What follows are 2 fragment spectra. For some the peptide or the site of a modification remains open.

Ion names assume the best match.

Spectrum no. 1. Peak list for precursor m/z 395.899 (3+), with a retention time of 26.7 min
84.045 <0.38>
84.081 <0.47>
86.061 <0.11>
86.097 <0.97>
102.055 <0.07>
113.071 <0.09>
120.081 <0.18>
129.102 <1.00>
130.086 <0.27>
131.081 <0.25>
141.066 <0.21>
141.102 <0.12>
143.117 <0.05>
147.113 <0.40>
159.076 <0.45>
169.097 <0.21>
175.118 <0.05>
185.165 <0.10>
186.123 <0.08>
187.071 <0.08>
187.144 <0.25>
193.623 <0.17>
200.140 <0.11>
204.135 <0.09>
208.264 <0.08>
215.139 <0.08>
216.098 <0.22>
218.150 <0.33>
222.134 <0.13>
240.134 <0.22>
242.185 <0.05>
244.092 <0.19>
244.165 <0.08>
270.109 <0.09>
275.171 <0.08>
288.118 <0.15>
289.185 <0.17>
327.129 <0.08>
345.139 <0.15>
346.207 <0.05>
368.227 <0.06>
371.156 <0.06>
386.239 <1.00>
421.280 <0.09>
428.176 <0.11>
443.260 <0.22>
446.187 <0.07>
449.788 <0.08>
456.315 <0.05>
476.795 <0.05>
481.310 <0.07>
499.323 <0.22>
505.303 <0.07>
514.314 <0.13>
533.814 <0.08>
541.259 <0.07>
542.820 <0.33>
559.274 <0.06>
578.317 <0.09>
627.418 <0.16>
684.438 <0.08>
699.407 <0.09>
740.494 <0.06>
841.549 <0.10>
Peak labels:
147.113 → y1 +K
218.150 → y2 +A
289.185 → y3 +A
386.239 → y4 +P
193.623 → y4^2
499.323 → y5 +I
627.418 → y6 +K
841.549 → y8 +TI
421.280 → y8^2
514.314 → y9^2 +E(cam)
542.820 → y10^2 +G
159.076 → b2 +TG
345.139 → b3 +E(cam)
446.187 → b4 +T
559.274 → b5 +I
129.102 → y1-H2O
130.086 → y1-NH3
200.140 → y2-H2O
368.227 → y4-H2O
505.303 → y9-H2O^2
533.814 → y10-H2O^2
141.066 → b2-H2O
327.129 → b3-H2O
428.176 → b4-H2O
541.259 → b5-H2O
131.081 → a2
141.102 → int PA-CO
169.097 → int PA
187.144 → int TI-CO
215.139 → int TI
216.098 → int GE(cam)-CO
240.134 → int PAA
242.185 → int IK
244.092 → int GE(cam)
270.109 → int E(cam)T-H2O
288.118 → int E(cam)T
456.315 → int TIKI
84.081 → imm K-NH3
86.097 → imm L/I
Match: TGE(cam)TIKIPAAK, tentative, 55%; else (cam)-TGETIKIPAAK, doubtful, 35%
Too few site-determining ions to place the modification firmly.
Protein: Bacterial DNA-binding family protein (hupB, A0A081V8L5)

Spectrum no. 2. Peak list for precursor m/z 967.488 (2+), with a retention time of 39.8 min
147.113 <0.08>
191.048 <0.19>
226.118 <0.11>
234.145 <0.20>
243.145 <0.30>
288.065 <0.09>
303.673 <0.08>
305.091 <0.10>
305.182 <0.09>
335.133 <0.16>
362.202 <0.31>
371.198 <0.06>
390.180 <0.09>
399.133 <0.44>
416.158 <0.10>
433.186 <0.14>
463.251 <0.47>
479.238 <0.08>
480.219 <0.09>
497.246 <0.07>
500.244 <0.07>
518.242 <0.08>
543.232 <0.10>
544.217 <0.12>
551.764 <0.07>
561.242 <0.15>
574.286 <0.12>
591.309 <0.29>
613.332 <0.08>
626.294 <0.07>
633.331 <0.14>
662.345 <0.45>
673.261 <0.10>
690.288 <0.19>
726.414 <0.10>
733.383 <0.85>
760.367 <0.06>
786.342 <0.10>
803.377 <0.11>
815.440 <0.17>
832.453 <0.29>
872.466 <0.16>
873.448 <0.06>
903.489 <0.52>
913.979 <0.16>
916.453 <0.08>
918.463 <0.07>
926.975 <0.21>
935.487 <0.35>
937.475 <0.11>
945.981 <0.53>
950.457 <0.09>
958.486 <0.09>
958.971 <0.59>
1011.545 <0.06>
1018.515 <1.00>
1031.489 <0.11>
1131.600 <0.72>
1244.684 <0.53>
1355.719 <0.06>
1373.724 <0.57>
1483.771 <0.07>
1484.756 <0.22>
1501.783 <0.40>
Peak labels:
147.113 → y1 +K
234.145 → y2 +S
305.182 → y3 +A
362.202 → y4 +G
463.251 → y5 +T
591.309 → y6 +Q
662.345 → y7 +A
733.383 → y8 +A
832.453 → y9 +V
903.489 → y10 +A
1018.515 → y11 +D
1131.600 → y12 +I
1244.684 → y13 +L
1373.724 → y14 +E
1501.783 → y15 +Q
815.440 → y16^2 +K
872.466 → y17^2 +N
191.048 → b1 +(carb)-M(ox)
305.091 → b2 +N
433.186 → b3 +K
561.242 → b4 +Q
690.288 → b5 +E
803.377 → b6 +L
916.453 → b7 +I
1031.489 → b8 +D
551.764 → b9^2 +A
574.286 → y6-NH3
1355.719 → y14-H2O
1483.771 → y15-H2O
1484.756 → y15-NH3
288.065 → b2-NH3
416.158 → b3-NH3
497.246 → b4-CH4SO
543.232 → b4-H2O
544.217 → b4-NH3
673.261 → b5-NH3
786.342 → b6-NH3
935.487 → prec-CH4SO^2
958.486 → prec-H2O^2
958.971 → prec-NH3^2
243.145 → int NK
500.244 → int NKQE
Match: (carb)-M(ox)NKQELIDAVAAQTGASK, fairly confident, 90%
Formula: C79H136N24O30S; Calculated monoisotopic mass: 1932.9575 Da; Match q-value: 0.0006; Protein: Bacterial DNA-binding family protein (hupB, A0A081V8L5)

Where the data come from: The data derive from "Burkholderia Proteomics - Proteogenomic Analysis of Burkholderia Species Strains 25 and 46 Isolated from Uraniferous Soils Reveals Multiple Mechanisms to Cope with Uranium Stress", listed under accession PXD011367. Sample from Burkholderia sp. H5.7(2011). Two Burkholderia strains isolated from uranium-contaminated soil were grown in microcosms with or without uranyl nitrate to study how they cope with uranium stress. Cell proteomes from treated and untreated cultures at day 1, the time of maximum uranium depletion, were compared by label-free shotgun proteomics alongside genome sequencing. The protease used was trypsin. The experiment used Q Exactive as its mass spectrometer.